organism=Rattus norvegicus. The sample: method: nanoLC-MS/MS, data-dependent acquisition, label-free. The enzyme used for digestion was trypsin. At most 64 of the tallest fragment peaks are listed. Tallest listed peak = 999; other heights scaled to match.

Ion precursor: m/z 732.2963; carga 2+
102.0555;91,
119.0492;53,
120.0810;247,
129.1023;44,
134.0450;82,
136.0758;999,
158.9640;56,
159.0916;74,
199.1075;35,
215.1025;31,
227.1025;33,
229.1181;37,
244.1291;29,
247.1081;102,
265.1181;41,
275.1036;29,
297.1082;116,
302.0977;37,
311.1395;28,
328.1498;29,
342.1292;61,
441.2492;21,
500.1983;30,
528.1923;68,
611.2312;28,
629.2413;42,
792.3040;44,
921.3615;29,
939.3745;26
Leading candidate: TPEDGEYFVEYD
Certainty: confident
Alternatives: none close
Elemental formula: C66H86N12O26 | Theoretical neutral mass: 1462.5776 Da | Mass error: +0.3 ppm | Cleavages seen: 8 of 11 | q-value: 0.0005 | Neutral mass: 1462.578 Da
Peaks accounted for:
ion	m/z
y1+	134.0450
y2+	297.1082
b2+	199.1075
b3+	328.1498
b5+	500.1983
b6+	629.2413
b7+	792.3040
b8+	939.3745
b6-H2O+	611.2312
b8-H2O+	921.3615
int PE	227.1025
int VE	229.1181
int EDG	302.0977
int YF	311.1395
int PED	342.1292
int PEDGE	528.1923
Imm-E	102.0555
Imm-F	120.0810
Imm-Y	136.0758